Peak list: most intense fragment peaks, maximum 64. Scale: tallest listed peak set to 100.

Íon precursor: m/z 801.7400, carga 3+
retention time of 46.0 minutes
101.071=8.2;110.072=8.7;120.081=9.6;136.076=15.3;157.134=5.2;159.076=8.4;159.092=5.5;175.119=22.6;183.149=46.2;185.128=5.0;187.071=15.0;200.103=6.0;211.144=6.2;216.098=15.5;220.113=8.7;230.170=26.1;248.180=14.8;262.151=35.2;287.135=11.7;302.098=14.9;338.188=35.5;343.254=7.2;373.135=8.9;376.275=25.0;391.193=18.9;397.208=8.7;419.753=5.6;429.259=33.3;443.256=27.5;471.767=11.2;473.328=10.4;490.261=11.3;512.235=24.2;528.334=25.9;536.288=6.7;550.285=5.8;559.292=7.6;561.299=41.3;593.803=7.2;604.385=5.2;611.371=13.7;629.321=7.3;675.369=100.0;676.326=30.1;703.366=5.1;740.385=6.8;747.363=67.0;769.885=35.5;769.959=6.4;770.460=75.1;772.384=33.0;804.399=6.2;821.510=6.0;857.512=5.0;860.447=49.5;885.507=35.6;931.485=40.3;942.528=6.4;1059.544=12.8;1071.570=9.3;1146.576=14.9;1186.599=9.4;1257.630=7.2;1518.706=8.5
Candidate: [+229.1629]-LGQM[+15.9949]PIGEDASQAIADAVESR (confidence 99%)
Formula: C97[13C]4H168N27[15N]O37S
Intensity explained: 65%
Observed mass: 2402.198 Da
Fragment annotation:
  101.071 Q immonium
  157.134 int(AI-CO)
  159.076 int(AS)
  175.119 y1
  183.149 int(PI-CO)
  185.128 int(AI)
  187.071 int(GE)
  200.103 int(QA)
  211.144 int(PI)
  216.098 int(SQ)
  230.170 whole tag
  262.151 y2
  287.135 int(ASQ)
  302.098 int(GED)
  343.254 b1
  373.135 int(GEDA)
  391.193 y3
  397.208 int(PIGE)
  490.261 y4
  512.235 int(PIGED)
  528.334 b3
  561.299 y5
  611.371 b4-CH4SO
  675.369 b4
  676.326 y6
  747.363 y7
  821.510 b6-CH4SO
  857.512 a6
  860.447 y8
  885.507 b6
  931.485 y9
  942.528 b7
  1059.544 y10
  1071.570 b8
  1146.576 y11
  1186.599 b9
  1257.630 b10
  1518.706 y15

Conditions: Sample: Oceanidesulfovibrio marinus. Sample details: run type: fraction series; strain: CS1; material: cells. Proteolytic enzyme: trypsin. The instrument was Q Exactive Plus, and the fragmentation method was HCD.